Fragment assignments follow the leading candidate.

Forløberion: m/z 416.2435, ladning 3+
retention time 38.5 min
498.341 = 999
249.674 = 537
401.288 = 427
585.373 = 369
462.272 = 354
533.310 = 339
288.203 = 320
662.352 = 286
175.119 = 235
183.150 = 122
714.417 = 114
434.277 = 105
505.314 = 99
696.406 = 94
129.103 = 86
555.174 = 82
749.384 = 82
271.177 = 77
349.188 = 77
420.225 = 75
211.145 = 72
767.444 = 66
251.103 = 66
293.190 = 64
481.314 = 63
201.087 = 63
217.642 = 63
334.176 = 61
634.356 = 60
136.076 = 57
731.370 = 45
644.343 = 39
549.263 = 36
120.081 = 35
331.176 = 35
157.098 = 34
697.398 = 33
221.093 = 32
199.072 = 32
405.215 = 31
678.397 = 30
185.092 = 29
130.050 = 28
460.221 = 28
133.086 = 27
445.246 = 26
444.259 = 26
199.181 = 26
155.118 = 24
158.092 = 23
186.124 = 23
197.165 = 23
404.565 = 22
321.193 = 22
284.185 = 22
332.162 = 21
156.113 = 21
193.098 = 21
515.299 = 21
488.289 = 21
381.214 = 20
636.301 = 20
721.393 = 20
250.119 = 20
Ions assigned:
y1 +R: 175.119
y2 +L: 288.203
y3 +I: 401.288
y4 +P: 498.341
y4^2: 249.674
y5 +S: 585.373
y5^2: 293.190
y6 +E: 714.417
b2 +KG: 186.124
b3 +Y: 349.188
b4 +I: 462.272
b5 +A: 533.310
b6 +E: 662.352
b7 +S: 749.384
y1-NH3: 158.092
y2-NH3: 271.177
y4-NH3: 481.314
y5-H2O^2: 284.185
y6-H2O: 696.406
y7-H2O: 767.444
b3-H2O: 331.176
b3-NH3: 332.162
b4-H2O: 444.259
b4-NH3: 445.246
b5-H2O: 515.299
b6-H2O: 644.343
b7-H2O: 731.370
a3: 321.193
a4: 434.277
a5: 505.314
a6: 634.356
a7: 721.393
SP-CO internal: 157.098
PI-CO internal: 183.150
SP internal: 185.092
GY-CO internal: 193.098
AE internal: 201.087
PI internal: 211.145
GY internal: 221.093
GYI internal: 334.176
GYIA internal: 405.215
Y immonium: 136.076
Peptide call: KGYIAESPILR
Probability correct: 99%
Theoretical neutral mass: 1245.7081 Da; Mass error: +0.4 ppm; Explained intensity: 87%; Bond coverage: 9 of 10

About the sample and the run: This one is from Homo sapiens. Method used for fragmentation: HCD.